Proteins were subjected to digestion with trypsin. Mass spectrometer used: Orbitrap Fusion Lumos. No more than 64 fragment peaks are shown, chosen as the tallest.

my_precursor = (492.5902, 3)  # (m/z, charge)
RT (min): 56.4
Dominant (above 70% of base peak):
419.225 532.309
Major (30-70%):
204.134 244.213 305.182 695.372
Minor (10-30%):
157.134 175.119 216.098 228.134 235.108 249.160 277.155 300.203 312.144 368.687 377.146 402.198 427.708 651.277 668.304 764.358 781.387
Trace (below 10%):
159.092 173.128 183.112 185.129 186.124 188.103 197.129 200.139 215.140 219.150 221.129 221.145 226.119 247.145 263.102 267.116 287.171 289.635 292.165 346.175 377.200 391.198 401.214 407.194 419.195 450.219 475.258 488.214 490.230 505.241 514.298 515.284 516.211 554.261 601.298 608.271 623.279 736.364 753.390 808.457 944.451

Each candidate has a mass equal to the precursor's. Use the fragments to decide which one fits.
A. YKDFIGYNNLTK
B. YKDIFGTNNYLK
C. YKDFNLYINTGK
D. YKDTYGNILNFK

C, sequence YKDFNLYINTGK.

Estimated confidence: 0.99
Labelled peaks: {"186.124": "y2-H2O", "188.103": "int. NT-CO", "200.139": "int. NL-CO", "204.134": "y2", "216.098": "int. NT", "228.134": "int. NL", "235.108": "int. DF-CO", "249.160": "int. LY-CO", "263.102": "int. DF", "277.155": "int. LY", "287.171": "y3-H2O", "292.165": "b2", "305.182": "y3", "377.146": "int. DFN", "391.198": "b6++", "401.214": "y4-H2O", "402.198": "y4-NH3", "407.194": "b3", "419.225": "y4", "490.230": "int. DFNL", "505.241": "int. KDFN", "514.298": "y5-H2O", "515.284": "y5-NH3", "532.309": "y5", "554.261": "b4", "651.277": "b5-NH3", "668.304": "b5", "695.372": "y6", "753.390": "a6", "764.358": "b6-NH3", "781.387": "b6", "808.457": "y7", "944.451": "b7"}